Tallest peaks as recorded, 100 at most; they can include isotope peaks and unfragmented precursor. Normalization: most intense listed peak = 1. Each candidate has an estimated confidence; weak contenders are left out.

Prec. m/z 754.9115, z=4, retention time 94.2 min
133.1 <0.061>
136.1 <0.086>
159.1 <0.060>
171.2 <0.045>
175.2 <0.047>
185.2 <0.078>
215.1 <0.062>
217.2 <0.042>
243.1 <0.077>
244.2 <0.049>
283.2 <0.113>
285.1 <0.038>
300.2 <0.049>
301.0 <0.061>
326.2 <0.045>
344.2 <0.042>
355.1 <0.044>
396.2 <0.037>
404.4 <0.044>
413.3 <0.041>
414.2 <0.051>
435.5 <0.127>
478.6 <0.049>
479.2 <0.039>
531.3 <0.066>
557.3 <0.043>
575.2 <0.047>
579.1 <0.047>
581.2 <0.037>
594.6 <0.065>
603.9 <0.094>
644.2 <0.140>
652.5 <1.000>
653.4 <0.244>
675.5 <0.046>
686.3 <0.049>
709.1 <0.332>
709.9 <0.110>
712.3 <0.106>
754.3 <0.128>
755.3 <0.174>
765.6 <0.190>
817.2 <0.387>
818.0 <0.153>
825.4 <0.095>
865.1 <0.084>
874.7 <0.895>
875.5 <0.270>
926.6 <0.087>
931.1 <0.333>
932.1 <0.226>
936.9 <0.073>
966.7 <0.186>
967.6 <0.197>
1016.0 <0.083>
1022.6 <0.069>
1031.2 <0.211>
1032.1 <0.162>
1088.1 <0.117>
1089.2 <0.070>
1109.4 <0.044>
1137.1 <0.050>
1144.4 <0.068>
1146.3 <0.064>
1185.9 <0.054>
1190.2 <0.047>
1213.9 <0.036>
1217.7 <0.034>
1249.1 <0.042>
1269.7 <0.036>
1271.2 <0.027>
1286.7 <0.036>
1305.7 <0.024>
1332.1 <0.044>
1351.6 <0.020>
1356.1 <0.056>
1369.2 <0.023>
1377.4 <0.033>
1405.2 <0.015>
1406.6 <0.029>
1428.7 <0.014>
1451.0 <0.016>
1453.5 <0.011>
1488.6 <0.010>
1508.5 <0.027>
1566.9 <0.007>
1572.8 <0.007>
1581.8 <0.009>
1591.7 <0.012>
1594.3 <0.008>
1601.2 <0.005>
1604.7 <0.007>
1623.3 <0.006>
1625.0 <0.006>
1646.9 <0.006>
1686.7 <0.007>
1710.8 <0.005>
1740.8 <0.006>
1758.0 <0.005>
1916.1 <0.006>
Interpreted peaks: 159.1 a2, 175.2 y1, 283.2 b3-H2O, 301.0 b3, 355.1 b4-NH3, 413.3 y7 2+, 603.9 y10 2+, 652.5 y11 2+, 709.1 y12 2+, 712.3 b8-H2O, 765.6 y13 2+, 817.2 y14 2+, 825.4 y7, 874.7 y15 2+, 931.1 y16 2+, 966.7 y17 2+, 1031.2 y18 2+, 1144.4 y20 2+, 1269.7 b13, 1286.7 y11-NH3
Putative IDs:
1) EGNASGITLLEALDCIIPPQRPTNKPLR, 99%
Modified residues: none
Chemical formula: C131H222N38O41S
Monoisotopic mass: 3015.6175 Da
Precursor error: -0.2 ppm
Intensity explained: 48%
Bond coverage: 13 of 27
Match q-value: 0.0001
Neutral mass: 3015.617 Da

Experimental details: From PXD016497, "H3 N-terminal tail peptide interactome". Sample from Xenopus laevis. Experimental condition: material: egg extract; extract: biotinylated H3.3 N-terminal tail peptide pull-down, streptavidin beads. Protease: trypsin. Spectra from Orbitrap Fusion, fragmentation method HCD. Fragment masses are of low resolution, good to about 0.5 m/z.